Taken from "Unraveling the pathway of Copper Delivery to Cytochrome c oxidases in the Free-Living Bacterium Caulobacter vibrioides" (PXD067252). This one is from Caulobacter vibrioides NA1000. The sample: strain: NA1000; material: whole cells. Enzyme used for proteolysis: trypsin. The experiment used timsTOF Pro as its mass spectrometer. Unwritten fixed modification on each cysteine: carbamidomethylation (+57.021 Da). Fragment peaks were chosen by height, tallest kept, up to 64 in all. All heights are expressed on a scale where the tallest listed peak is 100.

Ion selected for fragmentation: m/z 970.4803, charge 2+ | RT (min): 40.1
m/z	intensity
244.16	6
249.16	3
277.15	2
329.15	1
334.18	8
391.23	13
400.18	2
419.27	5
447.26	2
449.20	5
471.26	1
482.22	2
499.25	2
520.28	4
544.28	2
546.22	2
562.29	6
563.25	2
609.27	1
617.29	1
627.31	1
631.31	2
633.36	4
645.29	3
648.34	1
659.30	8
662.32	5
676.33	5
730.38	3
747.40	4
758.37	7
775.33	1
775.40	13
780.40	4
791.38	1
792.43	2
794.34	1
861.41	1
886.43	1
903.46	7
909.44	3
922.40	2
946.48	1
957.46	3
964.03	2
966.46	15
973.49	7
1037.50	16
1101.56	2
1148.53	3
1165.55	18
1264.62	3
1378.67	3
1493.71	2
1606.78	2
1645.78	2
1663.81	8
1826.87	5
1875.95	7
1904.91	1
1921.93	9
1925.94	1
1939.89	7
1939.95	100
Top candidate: IYGLDNVQAGEM[+15.9949]LEFPK
Conf.: near certain
Formula: C87H134N20O28S | Theoretical neutral mass: 1938.9397 Da | Mass error: +3.3 ppm | Share of listed intensity explained: 83% | Backbone bonds with an ion: 15 of 16 | Stretches of unproven order: P16-K17
Annotated peaks: 244.16 [y2], 391.23 [y3], 520.28 [y4], 633.36 [y5], 780.40 [y6], 909.44 [y7], 966.46 [y8], 1037.50 [y9], 1165.55 [y10], 1264.62 [y11], 1378.67 [y12], 1493.71 [y13], 1606.78 [y14], 1663.81 [y15], 1826.87 [y16], 277.15 [b2], 334.18 [b3], 447.26 [b4], 562.29 [b5], 676.33 [b6], 775.40 [b7], 903.46 [b8], 973.49 [y9-CH4SO], 1101.56 [y10-CH4SO], 1148.53 [y10-NH3], 1645.78 [y15-H2O], 544.28 [b5-H2O], 659.30 [b6-NH3], 758.37 [b7-NH3], 886.43 [b8-NH3], 957.46 [b9-NH3], 249.16 [a2], 419.27 [a4], 648.34 [a6], 747.40 [a7], 1939.95 [parent], 329.15 [internal DNV], 400.18 [internal GLDN], 449.20 [internal YGLD]